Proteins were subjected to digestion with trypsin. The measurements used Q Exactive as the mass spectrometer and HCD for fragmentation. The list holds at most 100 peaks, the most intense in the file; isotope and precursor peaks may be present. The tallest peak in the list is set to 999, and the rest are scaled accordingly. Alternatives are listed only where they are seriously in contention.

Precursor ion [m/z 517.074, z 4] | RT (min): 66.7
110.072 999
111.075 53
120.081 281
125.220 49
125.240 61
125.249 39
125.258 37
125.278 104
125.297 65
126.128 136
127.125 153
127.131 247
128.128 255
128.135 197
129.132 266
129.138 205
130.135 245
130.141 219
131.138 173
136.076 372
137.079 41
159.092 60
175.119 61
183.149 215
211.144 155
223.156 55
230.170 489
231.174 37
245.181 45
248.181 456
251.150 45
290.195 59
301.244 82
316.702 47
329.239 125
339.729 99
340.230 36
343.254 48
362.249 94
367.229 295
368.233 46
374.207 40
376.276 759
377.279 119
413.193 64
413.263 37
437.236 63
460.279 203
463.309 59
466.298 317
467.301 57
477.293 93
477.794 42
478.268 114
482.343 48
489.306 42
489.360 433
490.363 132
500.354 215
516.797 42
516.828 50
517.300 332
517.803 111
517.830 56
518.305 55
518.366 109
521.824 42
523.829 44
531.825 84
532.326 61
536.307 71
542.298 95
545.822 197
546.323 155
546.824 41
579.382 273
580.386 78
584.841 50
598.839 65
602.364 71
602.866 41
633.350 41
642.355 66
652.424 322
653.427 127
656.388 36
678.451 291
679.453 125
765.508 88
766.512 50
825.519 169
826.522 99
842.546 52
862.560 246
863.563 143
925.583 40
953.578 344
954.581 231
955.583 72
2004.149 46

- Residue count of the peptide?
  13 residues.

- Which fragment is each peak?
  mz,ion
376.276,y1 +K[TMT6plex]
489.360,y2 +L
245.181,y2^2+
652.424,y3 +Y
765.508,y4 +L
862.560,y5 +P
367.229,b1 +[TMT6plex]-H
466.298,b2 +V
579.382,b3 +L
290.195,b3^2+
678.451,b4 +V
339.729,b4^2+
825.519,b5 +F
413.263,b5^2+
953.578,b6 +Q
477.293,b6^2+
545.822,b7^2+ +H
602.364,b8^2+ +I
925.583,a6
183.149,IP-CO internal
211.144,IP internal
223.156,HI-CO internal
251.150,HI internal
374.207,PLY internal
413.193,FQH internal
110.072,imm. H
120.081,imm. F
136.076,imm. Y
230.170,intact tag
126.128,reporter
127.125,reporter
127.131,reporter
128.128,reporter
128.135,reporter
129.132,reporter
129.138,reporter
130.135,reporter
130.141,reporter
131.138,reporter
111.075,imm. H iso1
137.079,imm. Y iso1
231.174,intact tag iso1
340.230,b4^2+ iso1
368.233,b1 iso1
377.279,y1 iso1
467.301,b2 iso1
477.794,b6^2+ iso1
490.363,y2 iso1
546.323,b7^2+ iso1
546.824,b7^2+ iso2
580.386,b3 iso1
602.866,b8^2+ iso1
653.427,y3 iso1
679.453,b4 iso1
766.512,y4 iso1
826.522,b5 iso1
863.563,y5 iso1
954.581,b6 iso1
955.583,b6 iso2

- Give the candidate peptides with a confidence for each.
  [TMT6plex]-HVLVFQHIPLYLK[TMT6plex] (very strong, 99%)

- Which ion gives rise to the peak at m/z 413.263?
  mz=413.263; ion=b5^2+; description=the first 5 residues (HVLVF), charge 2+

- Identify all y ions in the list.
  y1, y2, y3, y4 and y5.

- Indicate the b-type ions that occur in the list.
  b1, b2, b3, b4, b5, b6, b7 and b8.